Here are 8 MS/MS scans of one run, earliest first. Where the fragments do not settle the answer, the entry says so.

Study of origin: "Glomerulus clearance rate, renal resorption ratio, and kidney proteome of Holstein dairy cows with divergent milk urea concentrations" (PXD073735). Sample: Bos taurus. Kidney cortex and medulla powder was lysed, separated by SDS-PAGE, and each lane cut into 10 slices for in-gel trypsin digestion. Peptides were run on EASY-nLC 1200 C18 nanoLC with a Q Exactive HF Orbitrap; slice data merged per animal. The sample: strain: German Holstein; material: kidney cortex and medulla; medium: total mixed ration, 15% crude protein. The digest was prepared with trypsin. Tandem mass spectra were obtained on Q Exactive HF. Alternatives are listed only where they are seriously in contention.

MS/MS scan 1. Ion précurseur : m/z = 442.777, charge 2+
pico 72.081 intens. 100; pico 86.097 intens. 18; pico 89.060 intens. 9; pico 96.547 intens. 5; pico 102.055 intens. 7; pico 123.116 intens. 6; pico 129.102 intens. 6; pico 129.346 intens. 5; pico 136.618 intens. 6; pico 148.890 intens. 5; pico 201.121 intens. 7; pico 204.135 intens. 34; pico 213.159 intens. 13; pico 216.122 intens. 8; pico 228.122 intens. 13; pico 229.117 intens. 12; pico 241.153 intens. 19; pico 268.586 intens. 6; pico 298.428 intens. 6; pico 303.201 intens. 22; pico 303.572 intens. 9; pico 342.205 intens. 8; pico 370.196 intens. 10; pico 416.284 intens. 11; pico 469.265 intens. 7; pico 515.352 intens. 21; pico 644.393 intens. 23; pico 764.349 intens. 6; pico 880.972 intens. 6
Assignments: 204.14 y2 +GK; 303.20 y3 +V; 416.28 y4 +L; 515.35 y5 +V; 644.39 y6 +E; 241.15 b2 +(fo)-IV; 370.20 b3 +E; 469.27 b4 +V; 129.10 y1-18; 213.16 a2; 342.21 a3; 201.12 VE-28 internal; 229.12 VE internal; 72.08 Imm-V; 86.10 Imm-L/I; 102.06 Imm-E
Possible peptides:
1. (fo)-IVEVLVGK (fairly confident, 85%)
Modified residues: formylation on the N-terminus
Explained intensity: 78%
From protein: Parkinson disease protein 7 homolog (PARK7, Q5E946)

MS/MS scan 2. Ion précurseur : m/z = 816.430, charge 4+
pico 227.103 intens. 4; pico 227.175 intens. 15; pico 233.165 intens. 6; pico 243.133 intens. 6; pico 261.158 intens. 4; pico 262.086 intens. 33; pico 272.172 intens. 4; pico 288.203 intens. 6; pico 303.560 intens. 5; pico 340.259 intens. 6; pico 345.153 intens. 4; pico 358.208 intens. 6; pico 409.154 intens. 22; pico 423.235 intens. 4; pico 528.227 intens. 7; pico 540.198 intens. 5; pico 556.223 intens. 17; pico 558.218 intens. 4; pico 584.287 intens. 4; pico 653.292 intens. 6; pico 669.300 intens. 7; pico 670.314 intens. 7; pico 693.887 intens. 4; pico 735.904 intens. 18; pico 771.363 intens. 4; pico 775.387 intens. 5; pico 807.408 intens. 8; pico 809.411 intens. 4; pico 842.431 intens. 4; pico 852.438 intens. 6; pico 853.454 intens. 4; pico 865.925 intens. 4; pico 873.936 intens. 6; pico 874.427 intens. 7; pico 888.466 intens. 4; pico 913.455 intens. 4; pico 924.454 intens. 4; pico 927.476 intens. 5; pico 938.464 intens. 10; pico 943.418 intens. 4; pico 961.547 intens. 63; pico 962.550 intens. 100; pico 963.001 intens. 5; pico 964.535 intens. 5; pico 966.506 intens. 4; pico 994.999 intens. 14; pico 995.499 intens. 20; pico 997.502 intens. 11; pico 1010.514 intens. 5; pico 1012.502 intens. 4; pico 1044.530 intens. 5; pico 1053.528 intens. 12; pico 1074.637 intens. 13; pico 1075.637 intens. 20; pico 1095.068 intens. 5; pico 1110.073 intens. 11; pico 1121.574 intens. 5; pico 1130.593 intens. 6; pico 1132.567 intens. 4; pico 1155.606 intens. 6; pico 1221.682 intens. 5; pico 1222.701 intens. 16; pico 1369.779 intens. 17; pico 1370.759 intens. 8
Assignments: 735.90 y13^2+; 809.41 y14^2+ +M(ox); 873.94 y15^2+ +E; 938.46 y16^2+ +E; 995.00 y17^2+ +L; 1044.53 y18^2+ +V; 1095.07 y19^2+ +T; 1130.59 y20^2+ +A; 775.39 b8; 888.47 b9 +I; 963.00 y17-64^2+; 1121.57 y20-18^2+; 1155.61 b12-18; 995.50 y17^2+ iso1
Possible peptides:
1. LSTVASTDILATVLEEM(ox)PPFPERESSILAK picked at isotope +2 (fairly confident, 90%)
Modified residues: oxidation on M17
Explained intensity: 17%
From protein: AP-2 complex subunit alpha-2 (AP2A2, Q0VCK5)

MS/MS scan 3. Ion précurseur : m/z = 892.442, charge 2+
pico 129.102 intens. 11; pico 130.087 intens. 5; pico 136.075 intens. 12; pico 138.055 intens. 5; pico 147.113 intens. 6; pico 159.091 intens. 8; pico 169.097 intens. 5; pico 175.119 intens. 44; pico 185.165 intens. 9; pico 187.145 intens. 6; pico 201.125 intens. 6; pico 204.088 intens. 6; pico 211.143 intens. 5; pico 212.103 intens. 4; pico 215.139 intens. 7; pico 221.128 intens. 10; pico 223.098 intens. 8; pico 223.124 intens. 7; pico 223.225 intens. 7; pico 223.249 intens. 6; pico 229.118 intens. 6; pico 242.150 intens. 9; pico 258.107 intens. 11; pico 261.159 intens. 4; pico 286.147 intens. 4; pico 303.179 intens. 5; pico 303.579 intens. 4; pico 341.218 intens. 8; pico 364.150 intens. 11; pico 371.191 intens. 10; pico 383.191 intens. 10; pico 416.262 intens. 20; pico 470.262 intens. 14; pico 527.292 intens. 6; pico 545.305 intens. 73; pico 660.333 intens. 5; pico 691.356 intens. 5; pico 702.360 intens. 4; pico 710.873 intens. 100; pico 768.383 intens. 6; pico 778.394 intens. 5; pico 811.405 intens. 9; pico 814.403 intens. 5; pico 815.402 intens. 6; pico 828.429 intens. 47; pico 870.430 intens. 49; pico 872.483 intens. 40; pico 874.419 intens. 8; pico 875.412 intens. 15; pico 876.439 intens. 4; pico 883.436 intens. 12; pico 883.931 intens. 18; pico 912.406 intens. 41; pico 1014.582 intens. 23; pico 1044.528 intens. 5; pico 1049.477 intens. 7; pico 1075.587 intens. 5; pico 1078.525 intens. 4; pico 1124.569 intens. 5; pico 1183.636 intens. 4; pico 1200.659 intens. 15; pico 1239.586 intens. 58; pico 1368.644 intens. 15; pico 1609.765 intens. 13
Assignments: 175.12 y1 +R; 303.18 y2 +Q; 416.26 y3 +I; 545.31 y4 +E; 660.33 y5 +D; 872.48 y7 +IV; 710.87 y12^2+; 768.38 y13^2+ +D; 364.15 b3 +TFD; 912.41 b8; 1124.57 b10 +IV; 1239.59 b11 +D; 1368.64 b12 +E; 1609.77 b14 +IQ; 286.15 y2-17; 527.29 y4-18; 1049.48 y9-17; 702.36 y12-17^2+; 221.13 a2; 883.44 prec-18^2+; 883.93 prec-17^2+; 201.13 DI-28 internal; 229.12 DI internal; 242.15 IQ internal; 371.19 EIQ internal; 470.26 DIQL internal
Possible peptides:
1. TFDIQLGDIVDEIQR + a sodium ion in place of a proton (+21.982 Da) (site open) (fairly confident, 90%)
From protein: Peroxisomal bifunctional enzyme (EHHADH, A0AAA9SND8)

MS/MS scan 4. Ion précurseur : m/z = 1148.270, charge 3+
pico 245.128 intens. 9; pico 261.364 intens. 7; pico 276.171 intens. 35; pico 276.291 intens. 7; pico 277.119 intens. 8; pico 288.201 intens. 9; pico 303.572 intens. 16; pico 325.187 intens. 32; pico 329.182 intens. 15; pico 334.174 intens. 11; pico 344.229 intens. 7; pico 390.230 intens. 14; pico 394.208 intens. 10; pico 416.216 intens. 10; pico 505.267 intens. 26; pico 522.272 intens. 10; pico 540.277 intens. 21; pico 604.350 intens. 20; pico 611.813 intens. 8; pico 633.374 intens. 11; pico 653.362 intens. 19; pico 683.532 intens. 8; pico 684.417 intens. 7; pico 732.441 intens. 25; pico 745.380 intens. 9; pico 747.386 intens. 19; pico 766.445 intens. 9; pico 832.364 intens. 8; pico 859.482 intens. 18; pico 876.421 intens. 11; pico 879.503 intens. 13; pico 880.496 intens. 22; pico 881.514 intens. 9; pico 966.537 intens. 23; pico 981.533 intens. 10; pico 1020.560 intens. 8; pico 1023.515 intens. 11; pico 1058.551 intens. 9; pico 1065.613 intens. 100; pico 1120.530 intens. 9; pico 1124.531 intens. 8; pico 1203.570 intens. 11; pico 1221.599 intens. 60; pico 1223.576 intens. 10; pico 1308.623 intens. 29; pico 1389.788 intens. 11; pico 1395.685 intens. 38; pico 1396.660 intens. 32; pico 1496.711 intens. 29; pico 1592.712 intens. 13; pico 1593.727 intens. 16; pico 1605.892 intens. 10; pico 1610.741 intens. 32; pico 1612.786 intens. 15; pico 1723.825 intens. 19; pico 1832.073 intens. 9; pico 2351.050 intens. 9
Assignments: 390.23 y4; 505.27 y5 +D; 747.39 y7 +LE; 876.42 y8 +E; 1023.52 y9 +F; 1124.53 y10 +T; 1221.60 y11 +P; 1308.62 y12 +S; 1395.69 y13 +S; 1496.71 y14 +T; 1610.74 y15 +N; 1723.83 y16 +L; 334.17 b3 +SVF; 966.54 b8; 1065.61 b9 +V; 1389.79 b12 +PNI; 859.48 b15^2+ +SQL; 1203.57 y11-18; 1592.71 y15-18; 1593.73 y15-17; 1058.55 b19-17^2+; 245.13 PF internal; 276.17 FK internal; 325.19 PNI internal; 329.18 ISQ internal; 540.28 PNISQ internal; 653.36 PNISQL internal
Possible peptides:
1. SVFKPFIFVPNISQLLNTSSPTFELEDSVGK picked at isotope +2 (confident, 98%)
Modified residues: none
Explained intensity: 65%
From protein: Secernin-3 (SCRN3, Q17QS0)

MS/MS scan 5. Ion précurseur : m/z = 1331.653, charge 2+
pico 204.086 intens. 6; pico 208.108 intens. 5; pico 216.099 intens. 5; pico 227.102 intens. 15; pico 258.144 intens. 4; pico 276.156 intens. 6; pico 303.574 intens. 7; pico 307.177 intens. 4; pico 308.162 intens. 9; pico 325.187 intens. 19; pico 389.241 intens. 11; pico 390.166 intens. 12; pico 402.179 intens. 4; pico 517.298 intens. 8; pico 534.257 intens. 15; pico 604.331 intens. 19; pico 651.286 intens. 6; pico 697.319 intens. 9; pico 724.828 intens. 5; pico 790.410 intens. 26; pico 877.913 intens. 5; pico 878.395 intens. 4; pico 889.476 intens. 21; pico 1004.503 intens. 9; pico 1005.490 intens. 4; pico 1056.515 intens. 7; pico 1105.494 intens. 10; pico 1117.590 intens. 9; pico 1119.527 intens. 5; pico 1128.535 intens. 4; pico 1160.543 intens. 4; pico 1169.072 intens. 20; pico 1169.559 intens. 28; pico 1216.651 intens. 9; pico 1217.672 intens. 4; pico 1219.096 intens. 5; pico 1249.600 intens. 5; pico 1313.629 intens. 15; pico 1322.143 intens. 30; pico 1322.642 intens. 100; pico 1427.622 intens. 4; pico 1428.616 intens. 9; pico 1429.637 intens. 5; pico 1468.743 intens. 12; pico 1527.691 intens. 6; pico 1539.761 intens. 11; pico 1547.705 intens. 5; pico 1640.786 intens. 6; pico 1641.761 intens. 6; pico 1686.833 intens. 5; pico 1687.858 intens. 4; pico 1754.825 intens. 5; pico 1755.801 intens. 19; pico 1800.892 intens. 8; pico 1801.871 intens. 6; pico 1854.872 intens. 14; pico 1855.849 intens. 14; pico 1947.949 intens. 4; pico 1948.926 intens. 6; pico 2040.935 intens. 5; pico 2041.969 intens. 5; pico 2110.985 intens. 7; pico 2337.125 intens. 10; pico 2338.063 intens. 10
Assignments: 276.16 y2 +EK; 389.24 y3 +L; 517.30 y4 +Q; 604.33 y5 +S; 790.41 y6 +W; 889.48 y7 +V; 1004.50 y8 +D; 1117.59 y9 +L; 1216.65 y10 +V; 1468.74 y12 +HD; 1539.76 y13 +A; 1686.83 y14 +F; 1800.89 y15 +N; 1947.95 y16 +F; 2337.13 y19 +PEY; 1169.07 y19^2+; 325.19 b3 +QPV; 258.14 y2-18; 1160.54 y19-17^2+; 208.11 b2-18; 307.18 b3-18; 308.16 b3-17; 534.26 b5-17; 697.32 b6-17; 1105.49 b9-17; 1427.62 b12-18; 1428.62 b12-17; 1527.69 b13-17; 1640.79 b14-17; 1754.83 b15-18; 1755.80 b15-17; 877.91 b15-18^2+; 878.40 b15-17^2+; 1854.87 b16-17; 2040.94 b17-17; 1128.54 b19-17^2+; 1249.60 b21-17^2+; 1322.14 prec-18^2+; 1322.64 prec-17^2+; 216.10 SQ internal; 227.10 PE internal; 390.17 PEY internal; 402.18 WSQ internal
Possible peptides:
1. QPVPEYFNFAHDVLDVWSQLEK picked at isotope +1 (confident, 98%)
Modified residues: none
Explained intensity: 76%
From protein: medium-chain acyl-CoA ligase (ACSM5, E1BHV3)

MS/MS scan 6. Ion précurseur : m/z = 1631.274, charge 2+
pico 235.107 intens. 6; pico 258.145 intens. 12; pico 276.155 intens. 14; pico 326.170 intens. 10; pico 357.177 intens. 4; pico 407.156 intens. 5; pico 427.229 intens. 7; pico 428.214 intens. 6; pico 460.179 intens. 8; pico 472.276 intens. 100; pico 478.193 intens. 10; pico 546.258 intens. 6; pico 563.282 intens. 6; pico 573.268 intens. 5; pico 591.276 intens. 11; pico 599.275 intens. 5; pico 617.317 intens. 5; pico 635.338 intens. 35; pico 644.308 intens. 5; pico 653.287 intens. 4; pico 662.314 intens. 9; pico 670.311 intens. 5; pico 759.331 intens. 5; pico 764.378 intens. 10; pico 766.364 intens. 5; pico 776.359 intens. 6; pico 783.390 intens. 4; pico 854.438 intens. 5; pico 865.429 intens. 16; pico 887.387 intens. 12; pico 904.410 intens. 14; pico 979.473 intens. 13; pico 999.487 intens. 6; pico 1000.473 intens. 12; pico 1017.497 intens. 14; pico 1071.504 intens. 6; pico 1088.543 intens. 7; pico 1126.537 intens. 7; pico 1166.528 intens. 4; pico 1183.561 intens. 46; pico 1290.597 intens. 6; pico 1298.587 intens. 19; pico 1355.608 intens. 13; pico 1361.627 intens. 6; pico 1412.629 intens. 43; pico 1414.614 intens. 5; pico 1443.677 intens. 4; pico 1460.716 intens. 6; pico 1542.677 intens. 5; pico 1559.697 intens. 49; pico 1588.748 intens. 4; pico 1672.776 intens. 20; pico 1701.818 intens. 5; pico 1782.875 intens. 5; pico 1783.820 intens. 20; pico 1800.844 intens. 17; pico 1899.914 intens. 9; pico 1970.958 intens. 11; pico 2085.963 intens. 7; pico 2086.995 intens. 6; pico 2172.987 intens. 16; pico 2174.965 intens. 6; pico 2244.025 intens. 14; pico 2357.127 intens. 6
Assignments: 276.16 y2 +EK; 472.28 y4 +PV; 635.34 y5 +Y; 764.38 y6 +E; 865.43 y7 +T; 979.47 y8 +N; 1126.54 y9 +F; 1183.56 y10 +G; 1298.59 y11 +N(deam); 1355.61 y12 +G; 1412.63 y13 +G; 1559.70 y14 +F; 1672.78 y15 +I; 1800.84 y16 +Q; 1899.91 y17 +V; 1970.96 y18 +A; 2085.96 y19 +D; 2172.99 y20 +S; 2244.03 y21 +A; 2357.13 y22 +L; 235.11 b2 +AY; 478.19 b5 +AGD; 591.28 b6 +I; 662.31 b7 +A; 776.36 b8 +N; 904.41 b9 +Q; 1017.50 b10 +L; 1088.54 b11 +A; 1290.60 b13 +SD; 1361.63 b14 +A; 1460.72 b15 +V; 1588.75 b16 +Q; 1701.82 b17 +I; 258.15 y2-18; 1166.53 y10-17; 1542.68 y14-17; 1783.82 y16-17; 460.18 b5-18; 573.27 b6-18; 644.31 b7-18; 759.33 b8-17; 887.39 b9-17; 999.49 b10-18; 1000.47 b10-17; 1071.50 b11-17; 1443.68 b15-17; 563.28 a6; 326.17 PVE internal; 357.18 AGDI internal; 407.16 YAGD internal; 427.23 IANQ internal
Possible peptides:
1. AYAGDIANQLASDAVQIFGGN(deam)GFNTEYPVEK picked at isotope +1 (fairly confident, 90%)
Modified residues: deamidation on N21
Explained intensity: 91%
From protein: Medium-chain specific acyl-CoA dehydrogenase, mitochondrial (ACADM, Q3SZB4)

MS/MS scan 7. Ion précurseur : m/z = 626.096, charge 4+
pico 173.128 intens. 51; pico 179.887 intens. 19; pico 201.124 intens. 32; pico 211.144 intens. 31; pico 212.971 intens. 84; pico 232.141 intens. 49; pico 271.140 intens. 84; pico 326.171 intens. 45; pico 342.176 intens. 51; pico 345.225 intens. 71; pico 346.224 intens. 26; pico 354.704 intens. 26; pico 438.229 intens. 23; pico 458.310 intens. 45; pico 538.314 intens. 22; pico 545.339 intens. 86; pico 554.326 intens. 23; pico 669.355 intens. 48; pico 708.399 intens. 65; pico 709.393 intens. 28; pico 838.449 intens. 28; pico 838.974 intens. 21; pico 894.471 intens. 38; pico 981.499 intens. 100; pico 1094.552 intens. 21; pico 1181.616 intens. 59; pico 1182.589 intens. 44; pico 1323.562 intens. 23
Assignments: 232.14 y2 +GR; 345.23 y3 +I; 458.31 y4 +I; 545.34 y5 +S; 708.40 y6 +Y; 354.70 y6^2+; 894.47 y8 +GE; 981.50 y9 +S; 1181.62 y11 +SL; 271.14 b3 +NGV; 342.18 b4 +A; 554.33 b6 +IV; 669.36 b7 +D; 438.23 b5-17; 173.13 IS-28 internal; 201.12 IS internal; 211.14 PL internal; 326.17 DPL internal
Possible peptides:
1. NGVAIVDIVDPLISLSGEYSIIGR picked at isotope +1 (confident, 99%)
Modified residues: none
Explained intensity: 75%

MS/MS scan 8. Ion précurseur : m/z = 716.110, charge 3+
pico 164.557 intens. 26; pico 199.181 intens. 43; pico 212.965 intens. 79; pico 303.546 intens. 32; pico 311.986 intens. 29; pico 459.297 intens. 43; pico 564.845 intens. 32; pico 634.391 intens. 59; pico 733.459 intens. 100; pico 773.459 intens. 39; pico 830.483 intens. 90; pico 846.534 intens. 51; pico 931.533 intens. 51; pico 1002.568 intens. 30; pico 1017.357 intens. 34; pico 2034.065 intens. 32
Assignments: 773.46 y6; 830.48 y7 +G; 931.53 y8 +T; 1002.57 y9 +A; 634.39 y12-18^2+; 199.18 a2
Possible peptides:
1. LLPPLAALAVLAATGWIVLSR picked at isotope +1 (tentative, 60%)